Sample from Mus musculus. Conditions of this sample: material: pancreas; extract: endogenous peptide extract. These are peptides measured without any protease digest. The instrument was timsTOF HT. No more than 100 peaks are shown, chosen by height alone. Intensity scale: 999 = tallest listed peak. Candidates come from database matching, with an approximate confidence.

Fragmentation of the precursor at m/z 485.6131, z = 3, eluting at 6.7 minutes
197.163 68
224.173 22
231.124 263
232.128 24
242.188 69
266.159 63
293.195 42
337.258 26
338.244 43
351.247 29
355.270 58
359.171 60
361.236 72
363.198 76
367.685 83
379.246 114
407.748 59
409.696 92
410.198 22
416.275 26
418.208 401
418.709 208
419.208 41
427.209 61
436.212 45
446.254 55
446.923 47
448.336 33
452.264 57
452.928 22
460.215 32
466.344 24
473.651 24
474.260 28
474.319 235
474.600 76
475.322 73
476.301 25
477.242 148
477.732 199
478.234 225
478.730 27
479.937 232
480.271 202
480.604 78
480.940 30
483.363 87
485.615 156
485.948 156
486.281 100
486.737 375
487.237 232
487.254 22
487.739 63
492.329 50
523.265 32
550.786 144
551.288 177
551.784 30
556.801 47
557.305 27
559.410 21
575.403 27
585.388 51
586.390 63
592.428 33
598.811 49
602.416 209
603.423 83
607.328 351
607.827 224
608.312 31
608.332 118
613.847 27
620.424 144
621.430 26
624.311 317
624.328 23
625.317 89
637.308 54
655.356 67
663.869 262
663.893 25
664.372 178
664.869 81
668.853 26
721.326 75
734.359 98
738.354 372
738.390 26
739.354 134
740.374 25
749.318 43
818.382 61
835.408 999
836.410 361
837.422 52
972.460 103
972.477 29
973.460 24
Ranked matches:
1. KIIKHPNFNSRT [firm, 99%]
Monoisotopic mass: 1453.8154 Da; Precursor error: +1.4 ppm; Matched intensity: 73%; Bonds covered: 9 of 11; Residues whose order the peaks leave open: S10-T12
Ions assigned: y3 363.198; y4 477.242; y5 624.311; y6 738.354; y7 835.408; y7^2 418.208; y8 972.460; y9^2 550.786; y10^2 607.328; y11^2 663.869; b2 242.188; b3 355.270; b4 483.363; b5 620.424; y4-NH3 460.215; y6-NH3 721.326; y7-NH3 818.382; y7-NH3^2 409.696; y8-H2O^2 477.732; y10-NH3^2 598.811; y11-NH3^2 655.356; b2-H2O 224.173; b3-H2O 337.258; b3-NH3 338.244; b4-NH3 466.344; b5-H2O 602.416; b7-NH3^2 407.748; a5 592.428; precursor-NH3^3 479.937; precursor^3 485.615; internal PNF 359.171; internal IKH 379.246; internal IKHP 476.301; internal IIKH 492.329; y7-NH3^2 M+1 410.198; y7^2 M+1 418.709; y7^2 M+2 419.208; y8-H2O^2 M+1 478.234; precursor-NH3^3 M+1 480.271; precursor-NH3^3 M+2 480.604; precursor-NH3^3 M+3 480.940; precursor^3 M+1 485.948; precursor^3 M+2 486.281; y9^2 M+1 551.288; y9^2 M+2 551.784; b5-H2O M+1 603.423; y10^2 M+1 607.827; y10^2 M+2 608.332; b5 M+1 621.430; y5 M+1 625.317; y11^2 M+1 664.372; y11^2 M+2 664.869; y6 M+1 739.354; y7 M+1 836.410; y8 M+1 973.460